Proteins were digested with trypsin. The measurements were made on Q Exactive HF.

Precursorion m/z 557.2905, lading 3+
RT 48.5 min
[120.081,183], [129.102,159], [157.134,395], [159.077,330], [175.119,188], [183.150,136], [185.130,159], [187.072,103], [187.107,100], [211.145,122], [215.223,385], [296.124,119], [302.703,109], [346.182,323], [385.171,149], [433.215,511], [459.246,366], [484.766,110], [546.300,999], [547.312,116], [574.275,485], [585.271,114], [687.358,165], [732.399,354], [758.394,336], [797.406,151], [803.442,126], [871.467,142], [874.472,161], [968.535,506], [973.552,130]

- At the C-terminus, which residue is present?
  Arginine, i.e. R.

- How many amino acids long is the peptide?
  Number of residues: 15.

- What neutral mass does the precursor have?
  Taking the proton mass 1.00728 off the m/z and then multiplying by 3 gives 1668.850 Da.

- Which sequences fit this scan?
  1. ETTAADLPLAIDHFR - near certain, 99%

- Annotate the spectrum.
  m/z 120.081: immonium F
m/z 175.119: y1
m/z 385.171: b4-H2O
m/z 459.246: y3
m/z 484.766: y8++
m/z 574.275: y4
m/z 687.358: y5
m/z 758.394: y6
m/z 968.535: y8
Apparently also in the isolation window: AINGNDIVAASVLSGNR (3+, m/z 557.63): b2 185.130, y3 346.182, y4 433.215, y5 546.300, y7 732.399, y8 803.442, y9 874.472